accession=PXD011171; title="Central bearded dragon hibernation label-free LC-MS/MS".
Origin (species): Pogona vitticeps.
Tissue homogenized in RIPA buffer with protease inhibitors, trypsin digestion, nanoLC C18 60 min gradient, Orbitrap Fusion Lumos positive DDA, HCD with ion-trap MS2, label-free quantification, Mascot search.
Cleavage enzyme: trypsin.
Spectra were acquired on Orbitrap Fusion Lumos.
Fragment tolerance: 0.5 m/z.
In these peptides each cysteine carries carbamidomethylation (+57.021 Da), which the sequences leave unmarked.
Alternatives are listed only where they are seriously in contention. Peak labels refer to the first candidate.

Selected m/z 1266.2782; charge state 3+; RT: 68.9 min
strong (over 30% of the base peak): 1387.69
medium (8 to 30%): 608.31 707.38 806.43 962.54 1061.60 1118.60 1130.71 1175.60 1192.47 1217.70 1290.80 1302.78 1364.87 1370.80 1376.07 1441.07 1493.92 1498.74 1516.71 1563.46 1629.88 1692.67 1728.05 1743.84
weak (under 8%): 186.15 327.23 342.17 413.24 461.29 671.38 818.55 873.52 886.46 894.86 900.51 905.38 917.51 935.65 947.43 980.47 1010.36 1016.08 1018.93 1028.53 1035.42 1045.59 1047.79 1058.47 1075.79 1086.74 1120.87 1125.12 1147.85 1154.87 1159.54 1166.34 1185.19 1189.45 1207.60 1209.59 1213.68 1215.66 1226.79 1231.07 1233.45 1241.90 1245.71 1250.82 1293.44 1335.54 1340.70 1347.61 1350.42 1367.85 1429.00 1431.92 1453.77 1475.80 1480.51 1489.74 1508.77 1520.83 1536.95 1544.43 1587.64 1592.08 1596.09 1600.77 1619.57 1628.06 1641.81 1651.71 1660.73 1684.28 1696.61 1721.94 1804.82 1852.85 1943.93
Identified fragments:
y4: 461.29
y5 +F: 608.31
y6 +V: 707.38
y7 +V: 806.43
y9 +GV: 962.54
y10 +V: 1061.60
y11 +N: 1175.60
y12 +D: 1290.80
y13 +P: 1387.69
y14 +E: 1516.71
y15 +L: 1629.88
y16 +N: 1743.84
y18 +SL: 1943.93
y21²⁺ +KGM: 1130.71
y23²⁺ +GL: 1215.66
y26²⁺ +FSS: 1376.07
y27²⁺ +E: 1441.07
y31²⁺: 1692.67
b3 +NVQ: 342.17
b4 +A: 413.24
b6 +EE: 671.38
b8 +M(+15.99)V: 917.51
y14-H2O: 1498.74
b9-H2O: 1028.53
a2: 186.15
y25²⁺ or b24-H2O²⁺: 1302.78
Peptide call: NVQAEEM(+15.99)VEFSSGLKGMSLNLEPDNVGVVVFGNDR
Chance of being right: 99%
Elemental formula: C162H258N44O57S2; Precursor mass error: +1.2 ppm; Matched intensity: 46%; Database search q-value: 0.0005; Precursor neutral mass: 3795.813 Da